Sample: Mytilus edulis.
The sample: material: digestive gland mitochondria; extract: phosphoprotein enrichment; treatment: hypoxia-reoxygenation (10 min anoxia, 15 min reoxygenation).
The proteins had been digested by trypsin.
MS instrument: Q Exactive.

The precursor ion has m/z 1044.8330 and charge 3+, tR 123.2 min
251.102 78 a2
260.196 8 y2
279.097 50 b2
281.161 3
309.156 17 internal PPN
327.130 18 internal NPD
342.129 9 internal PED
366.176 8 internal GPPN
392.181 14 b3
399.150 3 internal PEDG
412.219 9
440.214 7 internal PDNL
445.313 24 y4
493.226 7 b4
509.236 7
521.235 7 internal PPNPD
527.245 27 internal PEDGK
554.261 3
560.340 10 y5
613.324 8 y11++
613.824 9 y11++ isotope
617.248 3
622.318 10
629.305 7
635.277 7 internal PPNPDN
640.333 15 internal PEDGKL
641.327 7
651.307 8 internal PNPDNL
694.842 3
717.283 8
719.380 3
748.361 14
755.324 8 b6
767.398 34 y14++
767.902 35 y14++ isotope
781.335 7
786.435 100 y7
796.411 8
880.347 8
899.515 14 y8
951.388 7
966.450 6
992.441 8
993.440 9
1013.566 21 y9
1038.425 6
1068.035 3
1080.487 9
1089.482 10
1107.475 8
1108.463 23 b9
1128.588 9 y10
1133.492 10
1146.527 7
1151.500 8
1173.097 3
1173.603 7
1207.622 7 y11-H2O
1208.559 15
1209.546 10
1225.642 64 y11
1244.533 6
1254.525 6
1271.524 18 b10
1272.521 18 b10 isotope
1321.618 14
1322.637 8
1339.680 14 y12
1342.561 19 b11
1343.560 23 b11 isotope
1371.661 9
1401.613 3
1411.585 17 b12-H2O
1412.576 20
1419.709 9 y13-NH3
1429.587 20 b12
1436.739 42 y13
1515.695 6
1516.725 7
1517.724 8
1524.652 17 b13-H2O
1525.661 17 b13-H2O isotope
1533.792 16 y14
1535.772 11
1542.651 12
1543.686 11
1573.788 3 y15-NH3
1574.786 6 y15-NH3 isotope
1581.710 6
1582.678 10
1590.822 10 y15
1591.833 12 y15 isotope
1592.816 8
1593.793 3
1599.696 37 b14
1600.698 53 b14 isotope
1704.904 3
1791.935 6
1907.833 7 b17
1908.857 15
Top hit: DYLTDFSEHYASLGPPNPDNLPEDGKLK (near certain)
Calculated monoisotopic mass: 3131.4724 Da
Share of listed intensity explained: 72%
Cleavages seen: 20 of 27
Observed mass: 3131.477 Da